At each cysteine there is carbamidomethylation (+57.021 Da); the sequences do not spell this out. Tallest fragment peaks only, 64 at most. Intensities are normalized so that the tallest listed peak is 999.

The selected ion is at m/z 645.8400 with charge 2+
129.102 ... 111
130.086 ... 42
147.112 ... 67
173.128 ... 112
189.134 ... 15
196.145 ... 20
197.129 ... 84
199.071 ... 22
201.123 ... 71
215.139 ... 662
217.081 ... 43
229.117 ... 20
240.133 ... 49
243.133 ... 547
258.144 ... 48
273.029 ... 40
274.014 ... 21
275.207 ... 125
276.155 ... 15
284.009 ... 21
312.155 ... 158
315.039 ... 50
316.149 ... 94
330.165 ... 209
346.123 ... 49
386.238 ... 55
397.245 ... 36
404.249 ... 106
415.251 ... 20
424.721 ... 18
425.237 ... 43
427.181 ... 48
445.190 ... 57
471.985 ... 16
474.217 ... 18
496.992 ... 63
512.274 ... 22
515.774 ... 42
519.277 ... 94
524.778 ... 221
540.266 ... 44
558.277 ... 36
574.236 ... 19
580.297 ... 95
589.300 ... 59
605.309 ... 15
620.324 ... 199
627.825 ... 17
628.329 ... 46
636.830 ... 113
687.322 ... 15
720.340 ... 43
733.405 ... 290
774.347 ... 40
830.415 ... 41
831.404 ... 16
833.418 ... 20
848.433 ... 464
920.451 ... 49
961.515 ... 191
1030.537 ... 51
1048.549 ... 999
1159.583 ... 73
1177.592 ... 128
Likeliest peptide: LESLDLTDEKK (0.99)
Molecular formula: C55H95N13O22
Monoisotopic mass: 1289.6715 Da
Precursor error: -4.7 ppm
Explained intensity: 88%
From protein: Protein FAM118B (FAM118B, Q9BPY3)
Species: Homo sapiens
Precursor neutral mass: 1289.665 Da
Stretches of unproven order: none
Peaks accounted for: y_9 1048.549; a_2 215.139; b_2 243.133; y_7 848.433; y_6 733.405; y_9^2 524.778; b_3 330.165; y_5 620.324; y_8 961.515; b_3-H2O 312.155; y_10 1177.592; y_2 275.207; parent-H2O^2 636.830; SL-CO internal 173.128; y_1-H2O 129.102; y_3 404.249; y_10-H2O^2 580.297; y_4 519.277; SLD internal 316.149; y_10-H2O 1159.583; SL internal 201.123; y_1 147.112; y_10^2 589.300; ESLD internal 445.190; y_3-H2O 386.238; y_9-H2O 1030.537; TDE internal 346.123; EK-H2O internal 240.133; EK internal 258.144; b_5-H2O 540.266; ES internal 217.081; b_4-H2O 425.237; y_9-H2O^2 515.774; y_1-NH3 130.086; b_5 558.277; ES-H2O internal 199.071; LD internal 229.117; TDEK internal 474.217; y_7^2 424.721; y_7-NH3 831.404

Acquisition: The sample was sourced from Homo sapiens. Dissociation method: HCD.